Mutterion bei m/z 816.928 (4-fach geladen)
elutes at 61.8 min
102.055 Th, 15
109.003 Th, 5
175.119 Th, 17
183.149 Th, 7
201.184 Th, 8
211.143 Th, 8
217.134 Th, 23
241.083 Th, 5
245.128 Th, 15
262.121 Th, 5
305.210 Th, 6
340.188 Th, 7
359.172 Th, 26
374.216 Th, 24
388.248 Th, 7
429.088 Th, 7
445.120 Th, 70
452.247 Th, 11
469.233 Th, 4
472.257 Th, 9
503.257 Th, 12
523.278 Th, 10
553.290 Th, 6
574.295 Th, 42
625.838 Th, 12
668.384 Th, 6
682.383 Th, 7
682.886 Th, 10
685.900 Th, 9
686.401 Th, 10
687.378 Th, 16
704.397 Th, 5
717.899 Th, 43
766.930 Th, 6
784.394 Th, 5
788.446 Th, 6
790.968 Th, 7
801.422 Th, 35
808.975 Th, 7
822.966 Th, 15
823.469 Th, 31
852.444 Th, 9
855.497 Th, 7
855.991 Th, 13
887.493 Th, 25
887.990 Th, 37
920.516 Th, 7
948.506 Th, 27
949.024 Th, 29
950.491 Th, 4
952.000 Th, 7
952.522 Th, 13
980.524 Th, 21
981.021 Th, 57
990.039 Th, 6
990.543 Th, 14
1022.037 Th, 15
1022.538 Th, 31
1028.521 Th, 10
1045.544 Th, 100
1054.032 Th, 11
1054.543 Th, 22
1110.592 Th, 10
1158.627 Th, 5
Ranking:
1. (itraq8)-M(ox)TLADIERIAPLEEGM(ox)LPFNLAEAQR, probability 99%
PTMs: an iTRAQ 8-plex tag on the N-terminus, oxidation on M1 and oxidation on M16 | Intensity explained: 62% | Bonds covered: 18 of 25 | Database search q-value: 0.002 | Protein: Electrogenic aspartate/glutamate antiporter SLC25A13, mitochondrial (Slc25a13, F1LZW6) | Residues: 285-310 | Observed mass: 3263.683 Da | Residues whose order the peaks leave open: L3-D5, I6-R8, P11-L12, P18-F19, A24-Q25
Peak annotations:
- 102.055: imm(E)
- 175.119: y1
- 183.149: internal PL-CO
- 211.143: internal PL
- 217.134: internal PF-CO
- 245.128: internal PF
- 262.121: internal FN
- 305.210: cleaved tag
- 340.188: internal PLE
- 359.172: internal PFN
- 374.216: y3
- 452.247: b1
- 469.233: internal PLEE
- 472.257: internal LPFN
- 503.257: y4
- 523.278: y9(2+)
- 553.290: b2
- 574.295: y5
- 625.838: b8(2+)
- 682.383: b9(2+)
- 682.886: b9(2+)+i
- 687.378: y6
- 717.899: b10(2+)
- 784.394: y7-NH3
- 788.446: b5-CH4SO
- 801.422: y7
- 822.966: b12(2+)
- 852.444: b5
- 887.493: b13(2+)
- 887.990: b13(2+)+i
- 952.000: b14(2+)
- 980.524: b15(2+)
- 1028.521: y9-NH3
- 1045.544: y9
- 1054.032: b16(2+)
- 1054.543: b16(2+)+i
- 1110.592: b17(2+)
- 1158.627: y10

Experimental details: Sample from Rattus rattus. Recorded for this sample: material: INS-1E insulinoma cells; strain: INS-1E. Enzyme used for proteolysis: trypsin. Spectra from LTQ Orbitrap Velos, fragmentation method HCD.